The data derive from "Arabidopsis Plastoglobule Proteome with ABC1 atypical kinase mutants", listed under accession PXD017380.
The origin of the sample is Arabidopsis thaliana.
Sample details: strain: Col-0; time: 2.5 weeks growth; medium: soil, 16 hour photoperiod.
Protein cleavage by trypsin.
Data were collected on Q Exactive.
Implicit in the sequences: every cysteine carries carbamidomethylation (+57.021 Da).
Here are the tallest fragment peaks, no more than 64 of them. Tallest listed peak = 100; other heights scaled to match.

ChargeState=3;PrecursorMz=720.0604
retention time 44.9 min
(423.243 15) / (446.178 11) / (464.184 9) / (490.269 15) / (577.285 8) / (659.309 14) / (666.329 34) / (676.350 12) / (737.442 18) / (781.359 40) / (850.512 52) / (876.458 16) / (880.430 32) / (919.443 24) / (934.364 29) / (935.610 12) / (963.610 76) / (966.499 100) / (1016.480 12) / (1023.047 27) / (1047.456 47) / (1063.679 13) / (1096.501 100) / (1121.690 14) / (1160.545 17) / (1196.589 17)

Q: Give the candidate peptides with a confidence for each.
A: LLAGRPELLVSEVDGWFEK - 0.99

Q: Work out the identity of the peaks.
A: 966.499 y17++; 1096.501 y9; 963.610 b9; 850.512 b8; 781.359 y6; 666.329 y5; 880.430 y7; 1023.047 y18++; 737.442 b7; 935.610 a9

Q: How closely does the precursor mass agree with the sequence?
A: The theoretical value, m/z 720.0563, yields a relative error of +5.7 ppm.

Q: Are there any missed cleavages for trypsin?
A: No site was missed.